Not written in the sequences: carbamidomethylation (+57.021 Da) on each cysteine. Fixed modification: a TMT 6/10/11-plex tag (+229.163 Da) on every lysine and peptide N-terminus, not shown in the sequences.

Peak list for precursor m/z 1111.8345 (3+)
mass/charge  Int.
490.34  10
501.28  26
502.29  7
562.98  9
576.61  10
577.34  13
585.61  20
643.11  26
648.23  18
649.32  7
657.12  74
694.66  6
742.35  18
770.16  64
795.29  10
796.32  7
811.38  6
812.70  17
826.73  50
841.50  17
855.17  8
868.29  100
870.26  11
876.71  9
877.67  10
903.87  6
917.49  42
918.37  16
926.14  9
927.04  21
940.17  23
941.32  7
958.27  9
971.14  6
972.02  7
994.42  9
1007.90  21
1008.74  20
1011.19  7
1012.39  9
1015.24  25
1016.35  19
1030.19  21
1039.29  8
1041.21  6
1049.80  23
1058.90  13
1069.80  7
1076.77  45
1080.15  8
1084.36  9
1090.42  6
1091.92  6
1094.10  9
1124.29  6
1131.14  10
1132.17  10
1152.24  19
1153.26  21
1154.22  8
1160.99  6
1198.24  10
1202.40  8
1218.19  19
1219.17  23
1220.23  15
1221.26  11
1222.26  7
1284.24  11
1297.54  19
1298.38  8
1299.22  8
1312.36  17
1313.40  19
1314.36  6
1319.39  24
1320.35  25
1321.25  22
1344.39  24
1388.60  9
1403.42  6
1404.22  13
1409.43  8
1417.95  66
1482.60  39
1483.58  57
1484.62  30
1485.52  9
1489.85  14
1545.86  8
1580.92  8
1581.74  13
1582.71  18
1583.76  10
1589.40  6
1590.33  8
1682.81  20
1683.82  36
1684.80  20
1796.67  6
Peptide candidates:
1) DYSVTYGHCPEITVYTSCCYFPSAAR	99%
Mods: only the fixed ones
Elemental formula: C144[13C]4H214N35[15N]O46S3
Calculated monoisotopic mass: 3332.4780 Da
Cleavages seen: 16 of 25
From protein: Carboxypeptidase D (CPD, O75976)
Protein positions: 1167-1192
Protein's organism: Homo sapiens
Order not shown by the fragments: D1-V4, S17-C19, P22-R26
Identified fragments: 501.28 [y5] | 502.29 [y5 isotope] | 648.23 [y6] | 649.32 [y6 isotope] | 657.12 [b9++] | 770.16 [b11++] | 795.29 [b5] | 811.38 [y7] | 826.73 [b12++] | 876.71 [b13++] | 917.49 [b14-H2O++] | 958.27 [b6] | 1007.90 [b15++] | 1011.19 [y17++] | 1015.24 [b7] | 1016.35 [b7 isotope] | 1058.90 [b16++] | 1091.92 [y18++] | 1319.39 [y11] | 1320.35 [y22++] | 1409.43 [b10] | 1482.60 [y12] | 1581.74 [y13] | 1682.81 [y14]

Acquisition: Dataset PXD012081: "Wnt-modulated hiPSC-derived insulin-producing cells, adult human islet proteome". The sample was taken from Homo sapiens. Sample details: run type: fraction series; material: hiPSC-derived pancreatic endocrine cells and adult pancreatic islets (mixed in TMT pool); extract: basic pH reversed-phase peptide fraction. Proteins were subjected to digestion with trypsin. Note that the data were acquired on Orbitrap Fusion with CID fragmentation. Low-resolution MS/MS; allow 0.5 m/z on fragment masses.